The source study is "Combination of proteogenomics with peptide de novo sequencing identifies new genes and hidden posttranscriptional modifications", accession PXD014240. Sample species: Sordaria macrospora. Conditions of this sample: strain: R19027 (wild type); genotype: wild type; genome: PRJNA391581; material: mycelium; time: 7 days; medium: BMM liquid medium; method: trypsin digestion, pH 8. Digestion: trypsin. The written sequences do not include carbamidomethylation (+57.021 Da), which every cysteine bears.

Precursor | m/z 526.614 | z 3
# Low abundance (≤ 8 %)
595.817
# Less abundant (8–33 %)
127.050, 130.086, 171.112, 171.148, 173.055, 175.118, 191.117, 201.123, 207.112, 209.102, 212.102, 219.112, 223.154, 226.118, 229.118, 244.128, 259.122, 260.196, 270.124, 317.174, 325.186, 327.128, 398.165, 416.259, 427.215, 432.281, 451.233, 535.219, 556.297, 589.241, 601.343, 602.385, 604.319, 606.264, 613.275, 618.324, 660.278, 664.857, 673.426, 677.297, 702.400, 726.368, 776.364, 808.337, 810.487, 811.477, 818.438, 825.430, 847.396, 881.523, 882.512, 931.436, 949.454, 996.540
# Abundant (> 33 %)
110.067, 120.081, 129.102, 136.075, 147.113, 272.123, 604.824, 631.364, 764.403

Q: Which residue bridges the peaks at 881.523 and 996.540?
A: The difference is 115.017, which corresponds to aspartate (D), residue mass 115.027.

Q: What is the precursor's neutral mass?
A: 1576.820 Da, calculated as (m/z − 1.00728) × 3.

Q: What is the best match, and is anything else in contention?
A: GDVVPNDAHAAVATLK
How sure: 0.99

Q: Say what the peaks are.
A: y1 = 147.113 | y2 = 260.196 | y4 = 432.281 | y6 = 602.385 | y7 = 673.426 | y8 = 810.487 | y9 = 881.523 | y10 = 996.540 | y12^2 = 604.319 | b2 = 173.055 | b3 = 272.123 | y1-H2O = 129.102 | y1-NH3 = 130.086 | y12-NH3^2 = 595.817 | a3 = 244.128 | internal PND = 327.128 | internal PNDA = 398.165 | internal PNDAHA = 606.264

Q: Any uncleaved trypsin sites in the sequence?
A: Count: 0.